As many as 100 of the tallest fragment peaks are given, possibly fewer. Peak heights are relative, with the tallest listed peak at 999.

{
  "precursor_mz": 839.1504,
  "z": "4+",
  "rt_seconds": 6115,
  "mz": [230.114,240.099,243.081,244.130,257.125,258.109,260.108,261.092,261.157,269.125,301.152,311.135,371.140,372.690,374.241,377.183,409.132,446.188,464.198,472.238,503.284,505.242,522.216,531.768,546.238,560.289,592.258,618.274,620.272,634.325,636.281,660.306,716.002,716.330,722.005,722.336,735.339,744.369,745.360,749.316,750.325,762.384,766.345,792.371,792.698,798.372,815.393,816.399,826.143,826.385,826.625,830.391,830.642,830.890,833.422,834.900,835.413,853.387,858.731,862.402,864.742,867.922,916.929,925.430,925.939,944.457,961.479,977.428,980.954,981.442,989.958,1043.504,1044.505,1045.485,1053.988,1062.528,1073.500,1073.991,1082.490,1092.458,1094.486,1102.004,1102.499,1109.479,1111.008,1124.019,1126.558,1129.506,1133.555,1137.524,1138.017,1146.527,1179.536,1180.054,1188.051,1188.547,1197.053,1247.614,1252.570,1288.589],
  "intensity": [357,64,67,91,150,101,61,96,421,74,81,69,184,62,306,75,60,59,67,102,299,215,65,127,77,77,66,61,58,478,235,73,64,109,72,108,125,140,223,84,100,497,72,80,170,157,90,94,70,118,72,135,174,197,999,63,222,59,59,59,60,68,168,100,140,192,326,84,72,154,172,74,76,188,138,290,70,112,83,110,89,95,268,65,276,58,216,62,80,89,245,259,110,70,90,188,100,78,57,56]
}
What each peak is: 230.114 [a_2], 240.099 [b_2-H2O], 243.081 [internal-ME-H2O], 244.130 [y_2-NH3], 258.109 [b_2], 260.108 [internal-QM], 261.092 [internal-ME], 261.157 [y_2], 301.152 [internal-ATQ], 372.690 [y_6-H2O++], 374.241 [y_3], 472.238 [y_8-H2O++], 503.284 [y_4], 531.768 [y_9++], 546.238 [b_9-H2O++], 620.272 [b_5-NH3], 634.325 [y_5], 660.306 [b_16+++], 722.005 [b_18+++], 722.336 [b_18+++ M+1], 744.369 [y_6-H2O], 745.360 [y_6-NH3], 749.316 [b_6-NH3], 762.384 [y_6], 766.345 [b_6], 798.372 [b_21+++], 816.399 [y_7-NH3], 833.422 [y_7], 862.402 [b_7-NH3], 864.742 [b_23+++], 867.922 [b_14++], 916.929 [b_15-NH3++], 925.430 [b_15++], 925.939 [b_15++ M+1], 944.457 [y_8-NH3], 961.479 [y_8], 977.428 [b_8-NH3], 980.954 [b_16-H2O++], 981.442 [b_16-NH3++], 989.958 [b_16++], 1053.988 [b_17++], 1062.528 [y_9], 1073.500 [b_18-H2O++], 1073.991 [b_18-NH3++], 1082.490 [b_18++], 1092.458 [b_9-NH3], 1102.004 [b_19-H2O++], 1102.499 [b_19-NH3++], 1109.479 [b_9], 1111.008 [b_19++], 1137.524 [b_20-H2O++], 1138.017 [b_20-NH3++], 1146.527 [b_20++], 1188.051 [b_21-H2O++], 1188.547 [b_21-NH3++], 1197.053 [b_21++], 1247.614 [y_12], 1252.570 [b_22-NH3++]
Best match: QELEHELDDLNERLDEQGGATQAQMELNK, secure, 99%
Modifications: none | Elemental formula: C137H221N41O55S | Calculated mass: 3352.5477 Da | Precursor mass error: +7.4 ppm | Backbone bonds with an ion: 17 of 28 | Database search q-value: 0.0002 | Protein match: Myosin motor domain-containing protein (NEMVEDRAFT_v1g60683, A7RUF8) | Position in protein: 419-447 | Taxon: Nematostella vectensis | Measured neutral mass: 3352.572 Da | Order not fixed by the main ion series: Q1-E2, L3-E6, L7-D9, L10-L14, N28-K29

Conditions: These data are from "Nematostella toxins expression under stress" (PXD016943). The sample derives from Nematostella vectensis. The study asks how abiotic stress affects venom (toxin) production in the sea anemone Nematostella vectensis from populations along a latitudinal cline. For proteomics, female polyps from a Massachusetts and a North Carolina population were exposed to a combined stress (heat, salinity, UV) or kept at control conditions, and their proteomes were compared by label-free quantification, with control and stress samples run in pairs and technical triplicates. Conditions of this sample: material: whole polyps (3 females pooled); strain: North Carolina population; treatment: control (20 °C, normal conditions). Protease: trypsin. These are HCD spectra acquired on Q Exactive.